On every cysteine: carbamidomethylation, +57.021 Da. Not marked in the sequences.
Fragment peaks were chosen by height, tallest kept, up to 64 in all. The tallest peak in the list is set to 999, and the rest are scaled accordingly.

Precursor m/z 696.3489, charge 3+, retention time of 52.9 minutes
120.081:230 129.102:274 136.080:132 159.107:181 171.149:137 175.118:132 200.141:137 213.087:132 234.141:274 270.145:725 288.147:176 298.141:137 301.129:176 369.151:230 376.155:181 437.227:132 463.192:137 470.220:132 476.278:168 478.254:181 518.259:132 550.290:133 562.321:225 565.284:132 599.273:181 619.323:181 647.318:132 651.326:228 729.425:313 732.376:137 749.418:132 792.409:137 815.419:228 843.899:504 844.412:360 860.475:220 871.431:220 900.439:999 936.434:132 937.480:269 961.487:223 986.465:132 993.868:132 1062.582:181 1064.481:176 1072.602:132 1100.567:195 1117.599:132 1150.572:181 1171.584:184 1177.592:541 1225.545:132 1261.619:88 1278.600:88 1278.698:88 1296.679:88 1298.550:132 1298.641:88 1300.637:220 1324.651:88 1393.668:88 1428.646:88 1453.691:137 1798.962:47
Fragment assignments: y2 +SK at 234.141, y4 +EI at 476.278, y8 at 937.480, y9 +Y at 1100.567, y10 +A at 1171.584, y11 +E at 1300.637, y15^2 at 843.899, y16^2 +I at 900.439, b13 at 1393.668, y1-H2O at 129.102, b3-H2O at 270.145, b12-NH3 at 1261.619, imm F at 120.081
What it could be: {"SSIIGNSQEAYKDAFEISK": "99%"}
Modified residues: none
Elemental formula: C91H143N23O33
Calculated monoisotopic mass: 2086.0219 Da
Error: +1.4 ppm
Matched intensity: 34%
Bonds covered: 9 of 18
Neutral mass: 2086.025 Da

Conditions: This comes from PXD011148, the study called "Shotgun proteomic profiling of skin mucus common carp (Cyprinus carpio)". In terms of species, the sample is from Cyprinus carpio. Mucus solubilized in urea/thiourea/CHAPS lysis buffer, sonicated; 1D SDS-PAGE, silver staining, in-gel trypsin digestion; nano-LC on a 25 cm PepMap C18 column, TripleTOF 5600+ with IDA library runs and SWATH quantification. Proteins were digested with trypsin. The experiment used TripleTOF 5600 as its mass spectrometer.